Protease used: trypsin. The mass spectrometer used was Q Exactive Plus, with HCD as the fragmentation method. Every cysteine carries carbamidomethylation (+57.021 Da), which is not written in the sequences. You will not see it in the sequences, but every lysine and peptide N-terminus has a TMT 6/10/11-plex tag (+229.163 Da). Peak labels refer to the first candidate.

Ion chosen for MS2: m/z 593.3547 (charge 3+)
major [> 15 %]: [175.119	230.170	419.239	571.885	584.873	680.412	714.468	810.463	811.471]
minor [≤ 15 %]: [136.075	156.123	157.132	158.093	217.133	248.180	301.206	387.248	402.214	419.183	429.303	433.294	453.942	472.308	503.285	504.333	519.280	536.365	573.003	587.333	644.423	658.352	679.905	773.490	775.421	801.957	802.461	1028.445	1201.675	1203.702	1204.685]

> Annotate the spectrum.
419.24 y3+, 680.41 b6++, 175.12 y1+, 230.17 cleaved tag, 472.31 internal-KN, 773.49 b3+, 158.09 y1-NH3+, 301.21 b1+, 587.33 internal-DKN, 402.21 y3-NH3+, 387.25 b3++, 503.29 y6++

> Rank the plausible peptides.
AKDKNDPFR (prob. 0.95)

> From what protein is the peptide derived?
Citrate synthase (EKJ_17990, A0A3T1CJ07), residues 292 to 300 (other genes whose proteins hold it: 1).

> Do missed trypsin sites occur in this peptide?
Yes, 2; the enzyme did not cut after K2 and K4.

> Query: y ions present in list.
y1, y3 and y6.